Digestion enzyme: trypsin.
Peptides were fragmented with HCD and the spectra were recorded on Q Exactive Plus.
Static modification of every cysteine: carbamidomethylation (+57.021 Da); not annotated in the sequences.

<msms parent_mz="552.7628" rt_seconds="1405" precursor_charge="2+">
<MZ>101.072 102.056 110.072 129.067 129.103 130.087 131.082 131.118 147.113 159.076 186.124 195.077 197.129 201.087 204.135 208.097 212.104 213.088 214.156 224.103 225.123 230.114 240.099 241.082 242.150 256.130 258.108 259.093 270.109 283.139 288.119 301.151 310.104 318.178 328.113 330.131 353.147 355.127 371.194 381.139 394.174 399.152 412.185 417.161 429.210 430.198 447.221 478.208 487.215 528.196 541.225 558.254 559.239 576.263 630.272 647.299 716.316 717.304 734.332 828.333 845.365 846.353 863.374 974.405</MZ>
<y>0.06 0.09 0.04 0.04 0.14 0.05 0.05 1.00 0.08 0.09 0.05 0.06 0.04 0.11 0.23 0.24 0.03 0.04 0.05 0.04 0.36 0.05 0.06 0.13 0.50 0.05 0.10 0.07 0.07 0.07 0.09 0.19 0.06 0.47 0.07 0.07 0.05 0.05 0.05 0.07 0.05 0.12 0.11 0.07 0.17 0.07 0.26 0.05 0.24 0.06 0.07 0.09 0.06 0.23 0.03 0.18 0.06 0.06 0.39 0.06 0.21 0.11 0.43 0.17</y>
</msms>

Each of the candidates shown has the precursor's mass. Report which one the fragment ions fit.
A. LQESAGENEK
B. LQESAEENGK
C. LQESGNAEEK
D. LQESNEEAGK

Best fit: B
The number of matched b and y ions is 7 for A, 10 for B, 6 for C and 7 for D.

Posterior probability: 99%
Peak assignments: 147.113 is y1, 204.135 is y2, 318.178 is y3, 447.221 is y4, 576.263 is y5, 647.299 is y6, 734.332 is y7, 863.374 is y8, 242.150 is b2, 371.194 is b3, 129.103 is y1-H2O, 130.087 is y1-NH3, 186.124 is y2-H2O, 301.151 is y3-NH3, 429.210 is y4-H2O, 430.198 is y4-NH3, 558.254 is y5-H2O, 559.239 is y5-NH3, 630.272 is y6-NH3, 716.316 is y7-H2O, 717.304 is y7-NH3, 845.365 is y8-H2O, 846.353 is y8-NH3, 974.405 is y9-NH3, 487.215 is y9-H2O^2, 225.123 is b2-NH3, 214.156 is a2, 131.082 is int. SA-CO, 159.076 is int. SA, 201.087 is int. AE, 230.114 is int. QE-CO, 240.099 is int. QE-H2O, 241.082 is int. EE-H2O, 258.108 is int. QE, 259.093 is int. EE, 270.109 is int. ESA-H2O, 288.119 is int. ESA, 330.131 is int. AEE, 417.161 is int. ESAE, 101.072 is immonium Q, 102.056 is immonium E